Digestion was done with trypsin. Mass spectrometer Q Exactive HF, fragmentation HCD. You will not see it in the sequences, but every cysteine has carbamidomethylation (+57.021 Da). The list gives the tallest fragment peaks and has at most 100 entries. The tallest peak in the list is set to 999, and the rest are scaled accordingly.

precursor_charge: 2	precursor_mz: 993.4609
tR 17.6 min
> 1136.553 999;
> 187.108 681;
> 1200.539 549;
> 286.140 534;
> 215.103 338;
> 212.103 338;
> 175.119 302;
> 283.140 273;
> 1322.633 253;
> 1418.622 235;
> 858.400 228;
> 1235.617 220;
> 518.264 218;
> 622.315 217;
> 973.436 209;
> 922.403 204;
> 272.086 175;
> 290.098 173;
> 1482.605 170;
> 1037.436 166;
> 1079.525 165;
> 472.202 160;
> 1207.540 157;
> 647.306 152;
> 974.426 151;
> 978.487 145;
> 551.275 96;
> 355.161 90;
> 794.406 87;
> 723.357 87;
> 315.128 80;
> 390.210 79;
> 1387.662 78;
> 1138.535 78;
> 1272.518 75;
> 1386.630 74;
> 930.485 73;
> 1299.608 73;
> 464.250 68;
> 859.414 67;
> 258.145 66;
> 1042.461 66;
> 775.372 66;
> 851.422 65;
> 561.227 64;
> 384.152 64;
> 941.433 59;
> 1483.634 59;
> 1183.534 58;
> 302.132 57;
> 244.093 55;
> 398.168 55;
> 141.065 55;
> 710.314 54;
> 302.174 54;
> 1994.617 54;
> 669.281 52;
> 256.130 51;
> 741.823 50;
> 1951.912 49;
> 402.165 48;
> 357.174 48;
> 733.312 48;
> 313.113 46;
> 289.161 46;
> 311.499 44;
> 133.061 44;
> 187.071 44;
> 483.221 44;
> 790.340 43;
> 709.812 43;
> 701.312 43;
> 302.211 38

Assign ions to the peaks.
y1 = 175.119 | b2 = 187.071 | a3 = 258.145 | b3 = 286.140 | int ADQ = 315.128 | b4 = 357.174 | y4 = 464.250 | b5 = 472.202 | y5 = 551.275 | y6 = 622.315 | b7-H2O = 669.281 | y7 = 723.357 | y8 = 794.406 | y9 = 941.433 | y10-CH4SO = 978.487 | y11-CH4SO = 1079.525 | y12-CH4SO = 1136.553 | y12-NH3 = 1183.534 | y12 = 1200.539 | y13-CH4SO = 1235.617 | y13 = 1299.608 | y14 = 1386.630 | b15-NH3 = 1418.622

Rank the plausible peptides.
ADVADQSVGTTM(ox)ATASSTTR
Match confidence: near certain, 99%
Likely co-fragmented peptide: DVSSDPNAYDM(ox)QEQTNR [z=2] - b2 = 215.103 | y2 = 289.161 | b3 = 302.132 | y3 = 390.210 | y4 = 518.264 | y5 = 647.306 | y7 = 922.403